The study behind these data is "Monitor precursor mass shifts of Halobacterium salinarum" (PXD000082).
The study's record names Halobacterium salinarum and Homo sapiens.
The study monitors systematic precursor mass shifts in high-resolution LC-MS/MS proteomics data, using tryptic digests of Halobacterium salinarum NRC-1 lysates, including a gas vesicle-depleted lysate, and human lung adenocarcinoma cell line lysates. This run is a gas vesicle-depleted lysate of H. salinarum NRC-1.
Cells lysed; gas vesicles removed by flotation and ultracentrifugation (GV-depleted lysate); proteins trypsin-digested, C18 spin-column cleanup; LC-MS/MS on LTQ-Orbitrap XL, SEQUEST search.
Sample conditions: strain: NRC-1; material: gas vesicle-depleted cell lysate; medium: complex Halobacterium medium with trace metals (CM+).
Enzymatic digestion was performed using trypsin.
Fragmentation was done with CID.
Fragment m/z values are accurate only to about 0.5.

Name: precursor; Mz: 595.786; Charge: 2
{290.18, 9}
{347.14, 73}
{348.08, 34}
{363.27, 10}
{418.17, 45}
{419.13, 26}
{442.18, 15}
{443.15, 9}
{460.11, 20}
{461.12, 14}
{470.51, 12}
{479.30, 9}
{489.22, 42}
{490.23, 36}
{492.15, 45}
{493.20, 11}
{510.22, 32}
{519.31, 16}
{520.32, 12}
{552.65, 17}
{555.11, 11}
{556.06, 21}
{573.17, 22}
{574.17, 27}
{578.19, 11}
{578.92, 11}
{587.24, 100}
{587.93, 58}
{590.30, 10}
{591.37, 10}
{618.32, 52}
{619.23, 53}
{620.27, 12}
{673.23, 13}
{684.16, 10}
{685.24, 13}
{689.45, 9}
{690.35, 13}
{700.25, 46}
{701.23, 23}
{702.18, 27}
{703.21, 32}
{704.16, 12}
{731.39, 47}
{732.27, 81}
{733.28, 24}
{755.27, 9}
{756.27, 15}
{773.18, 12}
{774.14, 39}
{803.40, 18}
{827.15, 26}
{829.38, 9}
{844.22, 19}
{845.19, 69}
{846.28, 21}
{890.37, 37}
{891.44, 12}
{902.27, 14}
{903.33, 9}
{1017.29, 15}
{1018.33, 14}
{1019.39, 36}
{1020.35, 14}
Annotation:
290.18,y2
347.14,y3
418.17,y4
489.22,y5
618.32,y6
731.39,y7
510.22,y10++
460.11,b5
573.17,b6
442.18,b5-H2O
755.27,b8-H2O
Putative peptide: TAESALEAAGDR (prob. 0.99)
Molecular formula: C47H79N15O21; Explained intensity: 22%; Backbone bonds with an ion: 7 of 11; Protein match: Translation initiation factor 2 subunit alpha (eif2a, Q9HRT8); Position in protein: 232-243; Taxon: Halobacterium salinarum; Observed mass: 1189.557 Da